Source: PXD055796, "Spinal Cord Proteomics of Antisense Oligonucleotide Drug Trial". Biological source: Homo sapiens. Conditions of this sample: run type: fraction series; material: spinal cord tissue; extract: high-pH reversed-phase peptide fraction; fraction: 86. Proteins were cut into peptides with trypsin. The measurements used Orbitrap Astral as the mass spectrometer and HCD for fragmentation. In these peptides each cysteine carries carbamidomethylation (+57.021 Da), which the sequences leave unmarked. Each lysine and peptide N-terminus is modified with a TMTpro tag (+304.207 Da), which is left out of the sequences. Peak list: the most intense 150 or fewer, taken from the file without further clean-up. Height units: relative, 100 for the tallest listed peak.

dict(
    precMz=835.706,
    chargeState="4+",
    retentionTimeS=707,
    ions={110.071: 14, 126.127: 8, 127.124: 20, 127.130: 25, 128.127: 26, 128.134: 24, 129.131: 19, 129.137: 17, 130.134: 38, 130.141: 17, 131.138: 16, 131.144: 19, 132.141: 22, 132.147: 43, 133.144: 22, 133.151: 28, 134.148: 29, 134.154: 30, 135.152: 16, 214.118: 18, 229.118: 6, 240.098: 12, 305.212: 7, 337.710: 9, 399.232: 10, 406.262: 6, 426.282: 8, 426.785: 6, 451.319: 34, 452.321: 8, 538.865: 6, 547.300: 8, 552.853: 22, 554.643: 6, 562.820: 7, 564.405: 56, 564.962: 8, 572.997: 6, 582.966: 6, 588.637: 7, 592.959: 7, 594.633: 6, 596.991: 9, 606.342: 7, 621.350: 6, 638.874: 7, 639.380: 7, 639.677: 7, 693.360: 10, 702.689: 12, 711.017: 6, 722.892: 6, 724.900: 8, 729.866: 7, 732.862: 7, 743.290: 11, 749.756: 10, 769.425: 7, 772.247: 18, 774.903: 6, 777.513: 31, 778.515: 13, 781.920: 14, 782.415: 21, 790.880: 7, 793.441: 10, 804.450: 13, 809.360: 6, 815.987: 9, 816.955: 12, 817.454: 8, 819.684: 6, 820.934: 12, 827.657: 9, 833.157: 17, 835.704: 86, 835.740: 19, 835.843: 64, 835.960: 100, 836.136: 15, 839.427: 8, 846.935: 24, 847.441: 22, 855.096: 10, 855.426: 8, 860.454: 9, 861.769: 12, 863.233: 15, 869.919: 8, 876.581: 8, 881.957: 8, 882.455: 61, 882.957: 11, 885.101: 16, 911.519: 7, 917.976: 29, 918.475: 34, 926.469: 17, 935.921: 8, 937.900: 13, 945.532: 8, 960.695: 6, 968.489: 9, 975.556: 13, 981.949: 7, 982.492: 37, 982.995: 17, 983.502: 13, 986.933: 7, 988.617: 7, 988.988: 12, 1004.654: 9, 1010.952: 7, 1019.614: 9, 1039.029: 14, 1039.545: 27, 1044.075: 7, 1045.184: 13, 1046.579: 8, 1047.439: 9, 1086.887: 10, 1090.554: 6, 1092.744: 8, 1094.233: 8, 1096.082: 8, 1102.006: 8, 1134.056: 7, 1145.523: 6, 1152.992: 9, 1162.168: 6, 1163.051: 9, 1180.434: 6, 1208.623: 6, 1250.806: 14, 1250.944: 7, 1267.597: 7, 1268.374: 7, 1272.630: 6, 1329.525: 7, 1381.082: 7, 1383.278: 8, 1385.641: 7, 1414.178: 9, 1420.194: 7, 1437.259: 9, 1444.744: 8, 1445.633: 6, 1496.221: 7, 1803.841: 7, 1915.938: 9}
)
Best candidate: KNPGVGN[+0.9840]GDDEAAELMQQVNVLK
Match confidence: 0.95
Alternatives: none
Mods: deamidation on N7 | Intensity explained: 53% | Bond coverage: 14 of 22 | Protein match: Microtubule-associated protein RP/EB family member 1 (MAPRE1, Q15691) | Position in protein: 182-204 | Species: Homo sapiens | Precursor neutral mass: 3338.795 Da
Peak assignments: 126.13 reporter, 127.12 reporter, 127.13 reporter, 128.13 reporter, 128.13 reporter, 129.13 reporter, 129.14 reporter, 130.13 reporter, 130.14 reporter, 131.14 reporter, 131.14 reporter, 132.14 reporter, 132.15 reporter, 133.14 reporter, 133.15 reporter, 134.15 reporter, 134.15 reporter, 135.15 reporter, 214.12 int(GVG), 305.21 intact tag, 426.28 b2++, 426.79 b2++ iso1, 451.32 y1, 452.32 y1 iso1, 552.85 b5++, 564.41 y2, 638.87 b7++, 639.38 b7++ iso1, 724.90 b9++, 777.51 y4, 778.52 y4 iso1, 782.42 b10++, 835.70 parent++++, 835.96 parent++++ iso1, 846.94 b11++, 847.44 b11++ iso1, 876.58 y5, 882.46 b12++, 882.96 b12++ iso1, 917.98 b13++, 918.48 b13++ iso1, 982.49 b14++, 983.00 b14++ iso1, 983.50 b14++ iso2, 1039.03 b15++